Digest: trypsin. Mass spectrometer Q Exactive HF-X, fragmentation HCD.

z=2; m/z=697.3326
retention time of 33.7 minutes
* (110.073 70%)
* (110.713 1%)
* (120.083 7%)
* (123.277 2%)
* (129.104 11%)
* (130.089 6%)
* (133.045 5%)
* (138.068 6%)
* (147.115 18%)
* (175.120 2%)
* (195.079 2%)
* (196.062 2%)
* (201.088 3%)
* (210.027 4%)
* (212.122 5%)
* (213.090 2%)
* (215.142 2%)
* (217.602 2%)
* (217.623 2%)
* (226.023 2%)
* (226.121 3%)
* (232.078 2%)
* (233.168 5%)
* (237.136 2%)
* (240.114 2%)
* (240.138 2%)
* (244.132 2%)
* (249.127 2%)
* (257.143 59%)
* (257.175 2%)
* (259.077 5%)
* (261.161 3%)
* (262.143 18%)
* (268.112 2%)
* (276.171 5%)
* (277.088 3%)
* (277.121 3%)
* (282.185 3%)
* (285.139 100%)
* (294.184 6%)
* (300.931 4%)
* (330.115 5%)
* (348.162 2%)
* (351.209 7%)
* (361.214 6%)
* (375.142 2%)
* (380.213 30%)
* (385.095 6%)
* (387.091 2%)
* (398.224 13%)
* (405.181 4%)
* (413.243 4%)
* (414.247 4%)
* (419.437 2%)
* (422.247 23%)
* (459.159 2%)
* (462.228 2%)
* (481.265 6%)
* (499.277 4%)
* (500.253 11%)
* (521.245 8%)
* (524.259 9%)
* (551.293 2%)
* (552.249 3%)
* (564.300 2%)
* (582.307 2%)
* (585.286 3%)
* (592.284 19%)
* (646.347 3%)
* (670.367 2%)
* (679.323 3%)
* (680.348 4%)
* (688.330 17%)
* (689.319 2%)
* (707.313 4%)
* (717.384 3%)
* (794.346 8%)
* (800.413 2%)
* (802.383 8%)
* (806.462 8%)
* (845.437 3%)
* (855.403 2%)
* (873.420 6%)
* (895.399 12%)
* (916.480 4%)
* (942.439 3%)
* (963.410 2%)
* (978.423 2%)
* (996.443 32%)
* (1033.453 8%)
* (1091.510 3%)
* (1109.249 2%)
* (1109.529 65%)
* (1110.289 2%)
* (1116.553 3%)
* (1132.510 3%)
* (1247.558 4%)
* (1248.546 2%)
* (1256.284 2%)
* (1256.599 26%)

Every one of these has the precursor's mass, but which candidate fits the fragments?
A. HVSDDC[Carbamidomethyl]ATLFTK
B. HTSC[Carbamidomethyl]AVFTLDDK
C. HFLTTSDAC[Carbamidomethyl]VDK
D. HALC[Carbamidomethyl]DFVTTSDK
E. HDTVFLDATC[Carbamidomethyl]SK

C. The counts of b and y ions that match are 4 for A, 5 for B, 17 for C, 5 for D and 3 for E.

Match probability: 99%
Fragment assignments: 147.115: y1+ +K, 262.143: y2+ +D, 361.214: y3+ +V, 521.245: y4+ +C[Carbamidomethyl], 592.284: y5+ +A, 707.313: y6+ +D, 794.346: y7+ +S, 895.399: y8+ +T, 996.443: y9+ +T, 1109.529: y10+ +L, 1256.599: y11+ +F, 285.139: b2+ +HF, 398.224: b3+ +L, 499.277: b4+ +T, 802.383: b7+ +TSD, 873.420: b8+ +A, 1033.453: b9+ +C[Carbamidomethyl], 1247.558: b11+ +VD, 129.104: y1-H2O+, 130.089: y1-NH3+, 244.132: y2-H2O+, 1091.510: y10-H2O+, 380.213: b3-H2O+, 481.265: b4-H2O+, 582.307: b5-H2O+, 855.403: b8-H2O+, 257.143: a2+, 688.330: precursor-H2O++, 215.142: int LT, 232.078: int AC[Carbamidomethyl], 233.168: int FL-CO, 261.161: int FL, 110.073: immonium H, 120.083: immonium F, 133.045: immonium C(cam)